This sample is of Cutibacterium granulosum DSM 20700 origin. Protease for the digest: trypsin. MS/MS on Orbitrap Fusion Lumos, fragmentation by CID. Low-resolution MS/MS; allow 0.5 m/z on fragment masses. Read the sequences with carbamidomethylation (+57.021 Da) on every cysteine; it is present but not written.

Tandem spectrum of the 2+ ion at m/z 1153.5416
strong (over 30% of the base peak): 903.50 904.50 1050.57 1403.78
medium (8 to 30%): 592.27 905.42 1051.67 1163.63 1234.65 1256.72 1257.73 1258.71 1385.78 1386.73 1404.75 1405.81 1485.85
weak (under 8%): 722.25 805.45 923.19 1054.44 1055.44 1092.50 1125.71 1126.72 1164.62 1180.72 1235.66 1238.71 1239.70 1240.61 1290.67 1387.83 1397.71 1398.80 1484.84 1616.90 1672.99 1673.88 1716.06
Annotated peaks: 592.27 (y5), 903.50 (y8 +PTL), 1050.57 (y9 +F), 1163.63 (y10 +L), 1234.65 (y11 +A), 1397.71 (y12 +Y), 1484.84 (y13 +S), 1672.99 (y15 +GM), 1256.72 (b12), 1403.78 (b13 +F), 805.45 (b8-NH3), 1054.44 (b10-H2O), 1238.71 (b12-H2O), 1239.70 (b12-NH3), 1385.78 (b13-H2O), 904.50 (y8 13C), 1051.67 (y9 13C), 1164.62 (y10 13C), 1235.66 (y11 13C), 1240.61 (b12-NH3 13C), 1257.73 (b12 13C), 1386.73 (b13-H2O 13C), 1404.75 (b13 13C)
Proposed peptide: VNFAAMGMSYALFPTLCAGER (probable)
Mods: only the fixed ones
Chemical formula: C102H156N26O29S3
Calculated monoisotopic mass: 2305.0694 Da
Species: Cutibacterium granulosum
Measured neutral mass: 2305.069 Da